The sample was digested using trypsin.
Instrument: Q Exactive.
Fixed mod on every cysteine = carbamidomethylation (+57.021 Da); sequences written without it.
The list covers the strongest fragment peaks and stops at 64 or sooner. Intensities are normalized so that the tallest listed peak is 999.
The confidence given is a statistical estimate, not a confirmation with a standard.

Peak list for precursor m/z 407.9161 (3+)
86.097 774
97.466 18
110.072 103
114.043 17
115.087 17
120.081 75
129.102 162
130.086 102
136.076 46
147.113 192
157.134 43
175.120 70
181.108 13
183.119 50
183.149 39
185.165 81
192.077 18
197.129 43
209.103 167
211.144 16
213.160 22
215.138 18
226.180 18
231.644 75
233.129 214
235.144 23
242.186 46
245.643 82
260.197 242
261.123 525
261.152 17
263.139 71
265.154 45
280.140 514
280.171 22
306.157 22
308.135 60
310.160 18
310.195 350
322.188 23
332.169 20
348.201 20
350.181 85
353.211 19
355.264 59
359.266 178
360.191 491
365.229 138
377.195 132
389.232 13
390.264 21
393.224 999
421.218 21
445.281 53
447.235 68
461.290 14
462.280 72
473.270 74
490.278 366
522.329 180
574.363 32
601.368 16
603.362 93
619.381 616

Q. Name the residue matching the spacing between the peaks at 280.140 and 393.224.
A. Peak-to-peak difference 113.084; matches leucine or isoleucine (L/I), residue mass 113.084.

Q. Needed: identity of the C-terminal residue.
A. Lysine, K.

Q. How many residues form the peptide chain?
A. Its length is 11 residues.

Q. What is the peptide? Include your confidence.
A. AHALPLPYVLK
Probability: 99%

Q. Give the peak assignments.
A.
b4 393.224
imm. L/I 86.097
y5 619.381
int PY 261.123
b3 280.140
int PYV 360.191
b5 490.278
y5++ 310.195
y2 260.197
int PY-CO 233.129
y1 147.113
y4 522.329
y3 359.266
b2 209.103
y1-H2O 129.102
a4 365.229
imm. H 110.072
y1-NH3 130.086
b6 603.362
b5++ 245.643
int VL-CO 185.165
a5 462.280
int YV 263.139
y2-H2O 242.186
imm. Y 136.076
int LP-CO 183.149
int YV-CO 235.144
int HAL 322.188
int VL 213.160
int LP 211.144
a2 181.108

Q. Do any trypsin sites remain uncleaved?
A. Missed sites: 0.